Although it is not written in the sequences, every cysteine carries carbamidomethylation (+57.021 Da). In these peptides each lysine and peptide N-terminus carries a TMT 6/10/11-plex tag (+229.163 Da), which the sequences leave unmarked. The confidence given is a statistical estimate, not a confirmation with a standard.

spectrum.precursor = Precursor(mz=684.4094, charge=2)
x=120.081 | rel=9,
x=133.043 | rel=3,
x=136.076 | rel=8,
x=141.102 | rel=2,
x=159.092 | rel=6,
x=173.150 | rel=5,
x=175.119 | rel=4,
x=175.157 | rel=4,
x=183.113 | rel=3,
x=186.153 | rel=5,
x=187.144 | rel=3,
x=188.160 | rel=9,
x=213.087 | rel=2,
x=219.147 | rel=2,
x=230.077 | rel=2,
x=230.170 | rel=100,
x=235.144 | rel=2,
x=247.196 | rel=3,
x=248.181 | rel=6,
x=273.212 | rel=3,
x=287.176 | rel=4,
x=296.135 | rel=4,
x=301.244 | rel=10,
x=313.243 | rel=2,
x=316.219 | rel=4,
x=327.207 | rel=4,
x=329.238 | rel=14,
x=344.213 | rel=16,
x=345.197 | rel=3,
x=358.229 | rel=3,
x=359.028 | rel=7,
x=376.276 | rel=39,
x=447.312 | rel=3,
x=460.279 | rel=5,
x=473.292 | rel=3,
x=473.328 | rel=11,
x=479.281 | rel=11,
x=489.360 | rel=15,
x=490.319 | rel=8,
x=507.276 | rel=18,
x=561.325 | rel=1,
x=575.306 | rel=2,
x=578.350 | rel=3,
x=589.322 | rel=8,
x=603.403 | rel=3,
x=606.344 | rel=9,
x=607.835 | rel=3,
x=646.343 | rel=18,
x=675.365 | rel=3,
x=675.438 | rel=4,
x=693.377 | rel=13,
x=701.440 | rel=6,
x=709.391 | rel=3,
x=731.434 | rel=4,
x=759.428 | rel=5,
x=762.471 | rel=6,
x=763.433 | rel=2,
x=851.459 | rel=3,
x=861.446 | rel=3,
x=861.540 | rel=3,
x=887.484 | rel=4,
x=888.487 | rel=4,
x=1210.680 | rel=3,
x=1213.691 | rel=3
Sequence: NYVSWIK, 99%
PTMs: only the fixed ones; Molecular formula: C60[13C]8H104N12[15N]2O15; Error: +2.0 ppm; Share of listed intensity explained: 56%; Backbone bonds with an ion: 6 of 6; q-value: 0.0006; From protein: Serine protease 1 (PRSS1, P00760); Protein positions: 234-240; Precursor neutral mass: 1366.804 Da
Matched peaks:
- y1, 376.276
- y2, 489.360
- y3, 675.438
- y4, 762.471
- y5, 861.540
- b1, 344.213
- b2, 507.276
- b3, 606.344
- b4, 693.377
- b3-NH3, 589.322
- b4-H2O, 675.365
- b5-H2O, 861.446
- a1, 316.219
- a2, 479.281
- a3, 578.350
- imm. Y, 136.076
- imm. W, 159.092
- tag ion, 230.170

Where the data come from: In terms of species, the sample is from Mus musculus. Experimental condition: material: liver. Digestion was done with trypsin. Tandem mass spectra were obtained on Q Exactive HF.